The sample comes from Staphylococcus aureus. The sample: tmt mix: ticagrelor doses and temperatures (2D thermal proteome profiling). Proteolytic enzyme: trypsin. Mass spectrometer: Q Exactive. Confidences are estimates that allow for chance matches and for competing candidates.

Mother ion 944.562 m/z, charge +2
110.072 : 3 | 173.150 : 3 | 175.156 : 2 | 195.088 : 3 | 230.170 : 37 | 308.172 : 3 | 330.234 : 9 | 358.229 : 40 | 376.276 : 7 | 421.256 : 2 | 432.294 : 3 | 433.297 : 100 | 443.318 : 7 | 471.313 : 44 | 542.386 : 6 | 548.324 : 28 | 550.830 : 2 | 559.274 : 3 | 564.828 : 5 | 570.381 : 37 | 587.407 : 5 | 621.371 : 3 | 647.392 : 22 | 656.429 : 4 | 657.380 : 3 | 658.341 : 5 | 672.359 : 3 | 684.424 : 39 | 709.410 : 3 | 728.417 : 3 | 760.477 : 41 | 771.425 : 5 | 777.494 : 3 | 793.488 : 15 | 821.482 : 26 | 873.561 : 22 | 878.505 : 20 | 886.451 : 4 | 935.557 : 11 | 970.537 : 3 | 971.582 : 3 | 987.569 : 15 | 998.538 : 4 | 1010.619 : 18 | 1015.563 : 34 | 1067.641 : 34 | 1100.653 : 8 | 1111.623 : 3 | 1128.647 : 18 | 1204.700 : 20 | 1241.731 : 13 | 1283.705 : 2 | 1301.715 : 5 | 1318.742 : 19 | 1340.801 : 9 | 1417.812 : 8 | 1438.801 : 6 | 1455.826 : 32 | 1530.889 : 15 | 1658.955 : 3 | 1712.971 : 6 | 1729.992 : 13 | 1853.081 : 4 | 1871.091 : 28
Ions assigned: 376.28 is y1, 433.30 is y2, 548.32 is y3, 647.39 is y4, 760.48 is y5, 873.56 is y6, 1010.62 is y7, 1067.64 is y8, 1204.70 is y9, 1318.74 is y10, 1417.81 is y11, 709.41 is y11++, 1530.89 is y12, 358.23 is b1, 471.31 is b2, 570.38 is b3, 684.42 is b4, 821.48 is b5, 878.51 is b6, 1015.56 is b7, 1128.65 is b8, 564.83 is b8++, 1241.73 is b9, 621.37 is b9++, 1340.80 is b10, 1455.83 is b11, 728.42 is b11++, 1301.72 is y10-NH3, 998.54 is b7-NH3, 1111.62 is b8-NH3, 1438.80 is b11-NH3, 330.23 is a1, 443.32 is a2, 542.39 is a3, 656.43 is a4, 793.49 is a5, 987.57 is a7, 1100.65 is a8, 935.56 is p-H2O++, 195.09 is internal-HG, 308.17 is internal-GHI, 421.26 is internal-GHIL, 110.07 is immonium H, 230.17 is whole tag
Rank 1: (+229.16)-QLVNHGHILVDGK(+229.16), 99%
Mods: a TMT 6/10/11-plex tag on the N-terminus and a TMT 6/10/11-plex tag on K13 | Monoisotopic mass: 1887.1096 Da | Share of listed intensity explained: 88%